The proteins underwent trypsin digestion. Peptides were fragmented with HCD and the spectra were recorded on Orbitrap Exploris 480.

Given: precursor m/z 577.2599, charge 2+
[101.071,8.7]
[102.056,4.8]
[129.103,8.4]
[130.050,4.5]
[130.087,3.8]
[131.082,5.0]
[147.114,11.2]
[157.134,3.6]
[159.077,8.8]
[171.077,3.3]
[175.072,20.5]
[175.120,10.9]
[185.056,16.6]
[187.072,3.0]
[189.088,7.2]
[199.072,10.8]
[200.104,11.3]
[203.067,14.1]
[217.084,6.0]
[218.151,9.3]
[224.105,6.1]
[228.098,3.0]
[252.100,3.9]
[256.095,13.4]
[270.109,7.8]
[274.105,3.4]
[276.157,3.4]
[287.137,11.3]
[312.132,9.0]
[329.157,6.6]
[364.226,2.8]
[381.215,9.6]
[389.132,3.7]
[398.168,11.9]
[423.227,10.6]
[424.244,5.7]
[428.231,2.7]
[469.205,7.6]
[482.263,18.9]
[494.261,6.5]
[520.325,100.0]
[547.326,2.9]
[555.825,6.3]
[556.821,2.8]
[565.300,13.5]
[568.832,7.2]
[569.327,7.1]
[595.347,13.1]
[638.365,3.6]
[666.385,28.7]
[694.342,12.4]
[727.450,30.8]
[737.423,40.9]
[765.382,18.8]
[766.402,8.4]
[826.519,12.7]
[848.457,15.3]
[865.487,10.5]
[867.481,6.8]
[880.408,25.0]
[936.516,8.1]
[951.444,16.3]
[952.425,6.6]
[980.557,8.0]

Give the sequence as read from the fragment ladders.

For precursor m/z 577.2599 and charge 2+: neutral mass 1152.505 Da.

y series, reading in from the C-terminus, initial value water plus a proton (19.018):
y1 147.114: +128.096 = K
y2 276.157: +129.043 = E
y3 423.227: +147.070 = F
y4 494.261: +71.034 = A
y5 565.300: +71.039 = A
y6 694.342: +129.042 = E
y7 765.382: +71.040 = A
y8 880.408: +115.026 = D
y9 951.444: +71.036 = A
Gap between the last y ion and the whole peptide (MH+): 202.07 = a gap, perhaps A + M, or C + V, or D + S

b ions, from the N-terminus, starting at a proton (1.007):
b2 203.067: +202.060 = a gap, perhaps A + M, or C + V, or D + S
b3 274.105: +71.038 = A
b4 389.132: +115.027 = D

Combined: [202.060]ADAEAAFEK. These steps give only the mass of each gap.

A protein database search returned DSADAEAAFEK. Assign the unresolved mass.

DS weighs 202.059, for the gap of 202.060.
Its calculated mass is 1152.493 Da, and the precursor gives 1152.505.

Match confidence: 0.99
Peaks accounted for:
102.056 Imm-E
129.103 y1-H2O
130.087 y1-NH3
147.114 y1
175.072 a2
185.056 b2-H2O
203.067 b2
256.095 b3-H2O
274.105 b3
276.157 y2
389.132 b4
423.227 y3
494.261 y4
565.300 y5
694.342 y6
765.382 y7
880.408 y8
951.444 y9
Probably co-isolated: ESAQAALTYAK [z=2] - b2 217.084, y2 218.151, y3 381.215, y4 482.263, y5 595.347, y6 666.385, y7 737.423, y8 865.487, y9 936.516